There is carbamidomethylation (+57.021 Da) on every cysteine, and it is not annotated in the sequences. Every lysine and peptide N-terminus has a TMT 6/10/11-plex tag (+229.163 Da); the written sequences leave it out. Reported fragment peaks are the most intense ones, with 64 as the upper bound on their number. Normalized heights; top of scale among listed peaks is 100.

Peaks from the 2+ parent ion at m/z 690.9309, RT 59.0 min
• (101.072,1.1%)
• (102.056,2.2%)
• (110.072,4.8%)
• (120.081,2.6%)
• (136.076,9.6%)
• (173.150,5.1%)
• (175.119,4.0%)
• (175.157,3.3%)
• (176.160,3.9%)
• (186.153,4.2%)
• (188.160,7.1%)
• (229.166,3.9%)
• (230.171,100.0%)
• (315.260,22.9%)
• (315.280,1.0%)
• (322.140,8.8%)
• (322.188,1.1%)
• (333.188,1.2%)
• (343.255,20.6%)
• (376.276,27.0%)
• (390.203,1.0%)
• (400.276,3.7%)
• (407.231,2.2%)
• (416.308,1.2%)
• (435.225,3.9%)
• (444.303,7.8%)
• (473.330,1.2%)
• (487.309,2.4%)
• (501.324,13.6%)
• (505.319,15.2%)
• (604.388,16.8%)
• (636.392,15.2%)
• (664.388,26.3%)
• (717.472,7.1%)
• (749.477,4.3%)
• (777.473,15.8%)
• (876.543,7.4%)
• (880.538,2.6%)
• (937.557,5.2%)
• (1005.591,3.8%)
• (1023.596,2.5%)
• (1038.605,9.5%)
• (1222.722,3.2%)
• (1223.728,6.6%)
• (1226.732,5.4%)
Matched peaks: 376.28 [y_1], 505.32 [y_2], 604.39 [y_3], 717.47 [y_4], 880.54 [y_5], 937.56 [y_6], 1038.61 [y_7], 343.26 [b_1], 444.30 [b_2], 501.32 [b_3], 664.39 [b_4], 777.47 [b_5], 876.54 [b_6], 1005.59 [b_7], 487.31 [y_2-H2O], 315.26 [a_1], 416.31 [a_2], 473.33 [a_3], 636.39 [a_4], 749.48 [a_5], 322.14 [TGY internal], 435.23 [TGYI internal], 102.06 [imm(E)], 136.08 [imm(Y)], 230.17 [intact tag]
Best candidate: LTGYIVEK
Confidence: 0.35
Alternative assignments: ITGYLVEK (0.30); ITGYIVEK (0.30)
Observed mass: 1379.847 Da

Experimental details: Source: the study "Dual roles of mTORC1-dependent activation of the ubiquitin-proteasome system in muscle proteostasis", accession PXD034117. Organism of origin: Mus musculus. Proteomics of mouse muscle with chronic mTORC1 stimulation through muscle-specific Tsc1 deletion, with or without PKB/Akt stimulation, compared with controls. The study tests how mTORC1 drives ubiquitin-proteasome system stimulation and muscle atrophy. Conditions of this sample: material: skeletal muscle. Protease: trypsin. Run on Q Exactive HF.